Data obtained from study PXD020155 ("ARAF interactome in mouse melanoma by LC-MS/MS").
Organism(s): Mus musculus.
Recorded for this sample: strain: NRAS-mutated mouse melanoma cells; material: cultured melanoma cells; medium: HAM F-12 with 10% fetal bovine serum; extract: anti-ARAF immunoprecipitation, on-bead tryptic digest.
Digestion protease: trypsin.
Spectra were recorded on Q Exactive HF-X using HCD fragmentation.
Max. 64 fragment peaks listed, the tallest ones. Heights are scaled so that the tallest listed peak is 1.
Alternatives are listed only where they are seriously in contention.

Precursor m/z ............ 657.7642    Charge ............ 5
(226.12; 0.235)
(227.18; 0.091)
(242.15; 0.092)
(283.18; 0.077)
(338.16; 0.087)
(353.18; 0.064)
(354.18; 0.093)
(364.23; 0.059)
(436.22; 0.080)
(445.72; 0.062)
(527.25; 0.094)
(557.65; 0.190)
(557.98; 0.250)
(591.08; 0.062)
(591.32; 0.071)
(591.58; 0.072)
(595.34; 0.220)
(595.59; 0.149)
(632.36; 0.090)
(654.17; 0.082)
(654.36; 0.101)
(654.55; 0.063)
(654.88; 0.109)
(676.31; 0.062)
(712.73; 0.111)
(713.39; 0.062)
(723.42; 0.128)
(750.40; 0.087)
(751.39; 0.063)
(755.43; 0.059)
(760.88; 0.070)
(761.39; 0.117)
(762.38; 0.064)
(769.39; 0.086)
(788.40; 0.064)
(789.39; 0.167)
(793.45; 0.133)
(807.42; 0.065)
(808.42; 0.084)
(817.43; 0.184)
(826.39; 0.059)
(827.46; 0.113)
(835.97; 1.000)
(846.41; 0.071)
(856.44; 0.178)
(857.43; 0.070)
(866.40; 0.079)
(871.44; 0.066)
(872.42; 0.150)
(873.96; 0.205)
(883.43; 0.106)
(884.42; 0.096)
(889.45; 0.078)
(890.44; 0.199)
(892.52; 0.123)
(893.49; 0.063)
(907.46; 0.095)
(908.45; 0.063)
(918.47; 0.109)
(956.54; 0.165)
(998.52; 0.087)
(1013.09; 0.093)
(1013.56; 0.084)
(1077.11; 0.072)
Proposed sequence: QLEQHGLTPQQIQIPQHTTLAIITRYTR (prob. 0.90)
Calculated monoisotopic mass: 3283.7789 Da
Mass error: +1.7 ppm
Cleavages seen: 10 of 27
Source protein: Lon protease homolog 2, peroxisomal (Lonp2, Q9DBN5)
Residues: 530-557
Taxon: Mus musculus
What each peak is:
y14 2+: 835.97
y14 3+ iso1: 557.98
internal PQ: 226.12
y4: 595.34
b8-NH3: 890.44
y14 3+: 557.65
b7-NH3: 789.39
y16 2+: 956.54
y20 3+: 793.45
y12 2+: 723.42
y15 2+: 892.52
y14-NH3 2+: 827.46
y11 2+: 654.88
prec-NH3 5+: 654.36
b8: 907.46
internal PQQ: 354.18
y17 2+: 1013.09
b2: 242.15
internal II: 227.18
b6-H2O 2+: 338.16
prec-H2O 5+: 654.17
b8-H2O: 889.45
y18 2+: 1077.11
b7-H2O: 788.40
b3-H2O: 353.18
b13 2+: 751.39
b8-NH3 2+: 445.72
b6-NH3: 676.31